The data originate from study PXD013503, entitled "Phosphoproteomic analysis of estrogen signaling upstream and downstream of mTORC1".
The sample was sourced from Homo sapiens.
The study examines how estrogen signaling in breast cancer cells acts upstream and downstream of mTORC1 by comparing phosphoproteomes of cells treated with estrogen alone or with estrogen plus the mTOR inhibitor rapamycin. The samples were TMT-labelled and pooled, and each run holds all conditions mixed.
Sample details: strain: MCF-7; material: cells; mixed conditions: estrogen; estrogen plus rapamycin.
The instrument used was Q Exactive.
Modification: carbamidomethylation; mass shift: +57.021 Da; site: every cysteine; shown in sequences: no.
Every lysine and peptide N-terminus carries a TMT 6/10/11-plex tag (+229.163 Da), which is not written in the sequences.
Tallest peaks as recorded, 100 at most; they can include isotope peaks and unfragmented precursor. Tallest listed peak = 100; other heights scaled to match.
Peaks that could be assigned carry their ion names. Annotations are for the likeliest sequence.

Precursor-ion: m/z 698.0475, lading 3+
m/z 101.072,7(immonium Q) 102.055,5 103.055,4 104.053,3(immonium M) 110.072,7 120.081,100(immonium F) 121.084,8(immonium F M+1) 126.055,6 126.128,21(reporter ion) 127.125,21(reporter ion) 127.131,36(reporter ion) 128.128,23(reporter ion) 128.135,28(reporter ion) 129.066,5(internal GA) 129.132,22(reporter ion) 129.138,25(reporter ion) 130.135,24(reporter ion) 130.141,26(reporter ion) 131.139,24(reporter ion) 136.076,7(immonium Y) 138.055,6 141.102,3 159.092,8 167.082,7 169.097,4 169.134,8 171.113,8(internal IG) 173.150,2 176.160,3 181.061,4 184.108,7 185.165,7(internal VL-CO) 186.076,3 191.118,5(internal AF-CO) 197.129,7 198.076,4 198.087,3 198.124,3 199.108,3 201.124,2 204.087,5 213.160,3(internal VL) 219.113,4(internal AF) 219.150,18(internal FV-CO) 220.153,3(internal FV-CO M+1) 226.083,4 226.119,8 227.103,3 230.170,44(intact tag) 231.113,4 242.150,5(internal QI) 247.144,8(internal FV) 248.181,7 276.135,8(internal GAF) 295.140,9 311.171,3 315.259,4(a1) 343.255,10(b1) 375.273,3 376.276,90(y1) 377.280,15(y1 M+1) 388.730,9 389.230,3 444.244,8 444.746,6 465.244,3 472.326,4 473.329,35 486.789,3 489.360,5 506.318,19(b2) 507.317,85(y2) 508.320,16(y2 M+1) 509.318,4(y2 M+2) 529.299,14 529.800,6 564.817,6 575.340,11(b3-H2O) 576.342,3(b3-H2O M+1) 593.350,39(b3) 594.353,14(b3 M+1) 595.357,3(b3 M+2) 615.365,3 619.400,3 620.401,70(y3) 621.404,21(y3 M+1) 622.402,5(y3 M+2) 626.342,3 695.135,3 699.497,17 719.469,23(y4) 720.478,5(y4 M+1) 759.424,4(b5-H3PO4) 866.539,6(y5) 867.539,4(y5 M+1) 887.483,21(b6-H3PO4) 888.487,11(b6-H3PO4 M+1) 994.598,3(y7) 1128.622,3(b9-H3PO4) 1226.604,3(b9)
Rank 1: LYSPS[+79.9663]QIGAFVLMK (prob. 95%)
Modified residues: phosphorylation on S5
Molecular formula: C89[13C]8H157N18[15N]2O26PS
Monoisotopic mass: 2091.1245 Da
Backbone bonds with an ion: 9 of 13
Residues whose order the peaks leave open: P4-I7, G8-A9